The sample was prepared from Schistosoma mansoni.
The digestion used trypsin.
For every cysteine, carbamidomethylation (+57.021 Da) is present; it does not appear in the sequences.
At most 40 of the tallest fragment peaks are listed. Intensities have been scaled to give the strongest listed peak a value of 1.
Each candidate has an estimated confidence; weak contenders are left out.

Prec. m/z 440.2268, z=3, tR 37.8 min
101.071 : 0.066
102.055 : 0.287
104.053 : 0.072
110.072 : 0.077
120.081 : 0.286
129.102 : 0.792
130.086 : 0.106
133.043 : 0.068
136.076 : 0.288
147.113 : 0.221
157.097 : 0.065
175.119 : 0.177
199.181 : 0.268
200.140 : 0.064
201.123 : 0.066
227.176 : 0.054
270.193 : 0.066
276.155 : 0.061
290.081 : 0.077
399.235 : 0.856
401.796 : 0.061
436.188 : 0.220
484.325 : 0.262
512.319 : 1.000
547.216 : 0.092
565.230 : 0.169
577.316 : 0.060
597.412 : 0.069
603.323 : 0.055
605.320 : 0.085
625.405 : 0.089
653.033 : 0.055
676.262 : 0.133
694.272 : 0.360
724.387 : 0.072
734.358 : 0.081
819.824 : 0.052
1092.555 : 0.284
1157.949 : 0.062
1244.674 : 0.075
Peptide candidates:
* RLELLEECEK: very high, 99%
Modified residues: only the fixed ones
Precursor mass error: -1.0 ppm
Bonds covered: 8 of 9
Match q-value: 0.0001
Source protein: ATP-binding cassette sub-family F member 1 (C4QJ35)
Species: Schistosoma mansoni
Precursor neutral mass: 1317.659 Da
Residues whose order the peaks leave open: R1-L2
Fragment ions: 147.113 y1 | 276.155 y2 | 436.188 y3 | 565.230 y4 | 694.272 y5 | 270.193 b2 | 399.235 b3 | 512.319 b4 | 625.405 b5 | 129.102 y1-H2O | 130.086 y1-NH3 | 547.216 y4-H2O | 676.262 y5-H2O | 484.325 a4 | 597.412 a5 | 199.181 int. LL-CO | 227.176 int. LL | 290.081 int. EC | 102.055 imm E | 133.043 imm C(cam)